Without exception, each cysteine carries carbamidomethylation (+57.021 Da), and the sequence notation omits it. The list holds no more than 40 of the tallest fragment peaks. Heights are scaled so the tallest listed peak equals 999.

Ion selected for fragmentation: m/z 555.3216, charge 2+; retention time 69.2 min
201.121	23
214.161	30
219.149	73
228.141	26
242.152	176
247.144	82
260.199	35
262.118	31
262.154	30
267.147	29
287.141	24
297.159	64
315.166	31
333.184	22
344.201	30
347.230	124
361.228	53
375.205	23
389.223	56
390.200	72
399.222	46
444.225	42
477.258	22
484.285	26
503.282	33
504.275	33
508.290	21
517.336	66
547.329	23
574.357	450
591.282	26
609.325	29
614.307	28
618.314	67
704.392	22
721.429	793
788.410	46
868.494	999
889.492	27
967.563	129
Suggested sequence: AAVFFGGLSIK (confidence 99%)
PTMs: none
Molecular formula: C54H84N12O13
Calculated monoisotopic mass: 1108.6281 Da
Intensity explained: 78%
Bonds covered: 7 of 10
Fragment annotation:
260.20: y2
347.23: y3
517.34: y5
574.36: y6
721.43: y7
868.49: y8
967.56: y9
484.29: y9^2
242.15: b3
389.22: b4
219.15: int. VF-28
247.14: int. VF
262.12: int. FGG
315.17: int. GGLS
375.21: int. FGGL

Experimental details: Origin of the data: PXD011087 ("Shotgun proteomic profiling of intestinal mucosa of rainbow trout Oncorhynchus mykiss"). Sample origin: Oncorhynchus mykiss. Proteolysis: trypsin. Measured on TripleTOF 5600.